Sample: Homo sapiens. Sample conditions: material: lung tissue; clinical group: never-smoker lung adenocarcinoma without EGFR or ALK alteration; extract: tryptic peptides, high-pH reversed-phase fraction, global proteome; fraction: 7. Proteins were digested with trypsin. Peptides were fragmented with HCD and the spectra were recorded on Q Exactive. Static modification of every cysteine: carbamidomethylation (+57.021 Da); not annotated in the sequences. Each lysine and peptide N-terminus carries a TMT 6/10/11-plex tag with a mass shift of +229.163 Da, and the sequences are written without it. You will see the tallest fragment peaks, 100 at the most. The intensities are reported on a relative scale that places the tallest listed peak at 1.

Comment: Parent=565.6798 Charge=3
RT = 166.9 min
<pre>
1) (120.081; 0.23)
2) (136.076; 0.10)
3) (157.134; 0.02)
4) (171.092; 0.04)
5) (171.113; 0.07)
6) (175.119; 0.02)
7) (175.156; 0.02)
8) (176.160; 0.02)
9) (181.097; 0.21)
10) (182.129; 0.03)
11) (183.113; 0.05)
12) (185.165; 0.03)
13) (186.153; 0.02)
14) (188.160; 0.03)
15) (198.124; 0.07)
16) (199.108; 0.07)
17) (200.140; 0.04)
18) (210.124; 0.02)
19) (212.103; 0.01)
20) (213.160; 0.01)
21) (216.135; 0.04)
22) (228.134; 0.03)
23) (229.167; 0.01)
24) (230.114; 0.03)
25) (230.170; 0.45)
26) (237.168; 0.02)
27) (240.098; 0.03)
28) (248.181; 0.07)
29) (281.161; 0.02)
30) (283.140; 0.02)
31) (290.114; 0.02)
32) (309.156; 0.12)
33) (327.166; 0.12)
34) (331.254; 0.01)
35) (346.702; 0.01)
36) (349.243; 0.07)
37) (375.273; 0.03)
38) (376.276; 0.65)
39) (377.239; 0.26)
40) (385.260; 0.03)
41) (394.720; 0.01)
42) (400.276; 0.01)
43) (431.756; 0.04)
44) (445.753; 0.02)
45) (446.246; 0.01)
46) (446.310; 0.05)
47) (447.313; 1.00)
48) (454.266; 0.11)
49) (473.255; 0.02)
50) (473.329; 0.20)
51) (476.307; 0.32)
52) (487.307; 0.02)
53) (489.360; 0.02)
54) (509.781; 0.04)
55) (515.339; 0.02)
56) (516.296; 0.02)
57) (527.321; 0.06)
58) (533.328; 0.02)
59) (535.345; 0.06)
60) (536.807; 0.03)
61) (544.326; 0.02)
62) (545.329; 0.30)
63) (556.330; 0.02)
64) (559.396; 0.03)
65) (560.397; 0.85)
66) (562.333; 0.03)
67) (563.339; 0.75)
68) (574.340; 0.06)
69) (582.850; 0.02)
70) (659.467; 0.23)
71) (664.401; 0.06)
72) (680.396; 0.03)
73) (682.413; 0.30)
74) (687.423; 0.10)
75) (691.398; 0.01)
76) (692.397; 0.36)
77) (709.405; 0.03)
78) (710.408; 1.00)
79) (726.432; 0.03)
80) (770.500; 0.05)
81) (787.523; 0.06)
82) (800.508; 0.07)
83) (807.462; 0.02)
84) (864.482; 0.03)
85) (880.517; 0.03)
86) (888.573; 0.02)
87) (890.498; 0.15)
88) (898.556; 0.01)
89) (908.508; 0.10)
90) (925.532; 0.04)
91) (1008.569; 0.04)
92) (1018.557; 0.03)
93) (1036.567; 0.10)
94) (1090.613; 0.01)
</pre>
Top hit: FVSFPTQVLAK - 99%
Molecular formula: C76[13C]8H133N15[15N]2O19
Monoisotopic mass: 1694.0173 Da
Bonds covered: 10 of 10
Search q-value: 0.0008
Source protein: Adenosine 3'-phospho 5'-phosphosulfate transporter 1 (SLC35B2, Q8TB61)
Organism: Homo sapiens
Residues the ladder does not order: none
Peak annotations: imm F = 120.081 | int. PT-CO = 171.113 | int. PT-H2O = 181.097 | int. VL-CO = 185.165 | int. PT = 199.108 | int. QV-CO = 200.140 | int. TQ-H2O = 212.103 | int. VL = 213.160 | int. QV = 228.134 | int. TQ = 230.114 | tag ion = 230.170 | int. PTQ-H2O = 309.156 | int. PTQ = 327.166 | a1 = 349.243 | y1 = 376.276 | b1 = 377.239 | y2 = 447.313 | b2 = 476.307 | a3 = 535.345 | b3-H2O = 545.329 | y3 = 560.397 | b3 = 563.339 | y4 = 659.467 | a4 = 682.413 | b4-H2O = 692.397 | b4 = 710.408 | y5-NH3 = 770.500 | y5 = 787.523 | b5 = 807.462 | a6 = 880.517 | y6 = 888.573 | b6-H2O = 890.498 | b6 = 908.508 | a7 = 1008.569 | b7-H2O = 1018.557 | b7 = 1036.567
Probable co-eluting peptide: GLSSLLYGSIPK (3+, m/z 565.01): b2 = 400.276 | y2 = 473.329 | b3 = 487.307 | b4 = 574.340 | b5 = 687.423 | b6 = 800.508